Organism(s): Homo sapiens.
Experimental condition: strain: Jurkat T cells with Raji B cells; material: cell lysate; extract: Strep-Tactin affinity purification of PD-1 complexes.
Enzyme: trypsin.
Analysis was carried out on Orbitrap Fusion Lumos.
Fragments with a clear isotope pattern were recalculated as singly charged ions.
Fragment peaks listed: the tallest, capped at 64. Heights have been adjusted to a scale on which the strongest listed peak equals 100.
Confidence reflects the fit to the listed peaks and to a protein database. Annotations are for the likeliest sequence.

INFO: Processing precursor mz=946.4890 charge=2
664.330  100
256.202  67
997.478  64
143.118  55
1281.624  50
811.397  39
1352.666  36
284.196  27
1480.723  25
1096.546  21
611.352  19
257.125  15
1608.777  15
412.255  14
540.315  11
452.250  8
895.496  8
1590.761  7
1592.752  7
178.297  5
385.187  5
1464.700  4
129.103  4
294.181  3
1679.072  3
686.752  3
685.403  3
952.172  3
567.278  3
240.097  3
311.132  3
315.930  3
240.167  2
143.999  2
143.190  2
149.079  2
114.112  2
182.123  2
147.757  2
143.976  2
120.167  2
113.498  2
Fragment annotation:
mz,ion
664.330,y6
256.202,a2
997.478,y8
143.118,a1
1281.624,y11
811.397,y7
1352.666,y12
284.196,b2
1480.723,y13
1096.546,y9
611.352,b5
257.125,internal-QQ
1608.777,y14
412.255,b3
540.315,b4
452.250,y4
895.496,b8
1590.761,y14-H2O
129.103,y1-H2O
294.181,y2
567.278,y5
Top candidate: (+57.02)-IIQQAGQVWFPDSAFK
P(correct): 55%
Observed mass: 1890.963 Da